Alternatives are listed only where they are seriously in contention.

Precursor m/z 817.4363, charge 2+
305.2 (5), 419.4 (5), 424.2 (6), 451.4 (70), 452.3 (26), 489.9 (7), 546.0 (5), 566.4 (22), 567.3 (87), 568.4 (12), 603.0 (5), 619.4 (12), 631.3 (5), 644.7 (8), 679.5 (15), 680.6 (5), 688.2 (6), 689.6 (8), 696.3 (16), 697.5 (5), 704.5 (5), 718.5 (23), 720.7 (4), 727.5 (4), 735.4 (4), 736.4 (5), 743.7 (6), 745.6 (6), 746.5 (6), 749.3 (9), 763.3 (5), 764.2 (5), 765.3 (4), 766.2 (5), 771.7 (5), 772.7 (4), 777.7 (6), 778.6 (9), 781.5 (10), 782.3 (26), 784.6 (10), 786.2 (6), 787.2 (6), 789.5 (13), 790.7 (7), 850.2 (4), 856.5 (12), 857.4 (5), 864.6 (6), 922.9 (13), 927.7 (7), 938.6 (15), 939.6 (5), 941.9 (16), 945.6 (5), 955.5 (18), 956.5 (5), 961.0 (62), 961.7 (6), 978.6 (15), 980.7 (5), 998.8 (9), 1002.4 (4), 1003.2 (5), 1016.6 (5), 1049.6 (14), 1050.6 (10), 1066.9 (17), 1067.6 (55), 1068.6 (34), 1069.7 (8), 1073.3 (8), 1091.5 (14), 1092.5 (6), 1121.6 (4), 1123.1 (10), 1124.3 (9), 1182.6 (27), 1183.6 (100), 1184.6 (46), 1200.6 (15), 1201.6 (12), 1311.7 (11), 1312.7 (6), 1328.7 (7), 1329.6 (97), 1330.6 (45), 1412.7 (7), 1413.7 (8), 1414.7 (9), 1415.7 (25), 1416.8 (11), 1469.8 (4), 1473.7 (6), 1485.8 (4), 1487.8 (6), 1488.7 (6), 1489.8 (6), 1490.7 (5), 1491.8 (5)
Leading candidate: (itraq8)-FDEC(cam)VLDK(itraq8) (prob. 99%)
Mods: an iTRAQ 8-plex tag on the N-terminus, carbamidomethylation on C4 and an iTRAQ 8-plex tag on K8 | Error: -3.8 ppm | Bonds covered: 7 of 7 | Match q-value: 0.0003 | Protein match: NADH dehydrogenase [ubiquinone] 1 alpha subcomplex subunit 8 (Ndufa8, F7EXQ7) | Protein positions: 158-165 | Precursor neutral mass: 1632.858 Da | Residues the ladder does not order: none
Explained peaks:
| m/z | ion |
|---|---|
| 451.4 | y_1 |
| 566.4 | y_2 |
| 679.5 | y_3 |
| 778.6 | y_4 |
| 938.6 | y_5 |
| 1067.6 | y_6 |
| 1182.6 | y_7 |
| 452.3 | b_1 |
| 567.3 | b_2 |
| 696.3 | b_3 |
| 856.5 | b_4 |
| 955.5 | b_5 |
| 1183.6 | b_7 |
| 1049.6 | y_6-H2O |
| 568.4 | b_2 13C |
| 680.6 | y_3 13C |
| 697.5 | b_3 13C |
| 857.4 | b_4 13C |
| 939.6 | y_5 13C |
| 956.5 | b_5 13C |
| 1184.6 | b_7 13C |

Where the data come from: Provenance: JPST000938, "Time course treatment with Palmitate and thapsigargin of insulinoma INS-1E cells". The specimen is from Rattus rattus. Sample details: material: INS-1E insulinoma cells; strain: INS-1E. The peptides come from proteins digested with trypsin. Spectra were acquired by CID fragmentation; the instrument was LTQ Orbitrap Velos. Fragments were measured at unit resolution, so match them within 0.5 m/z.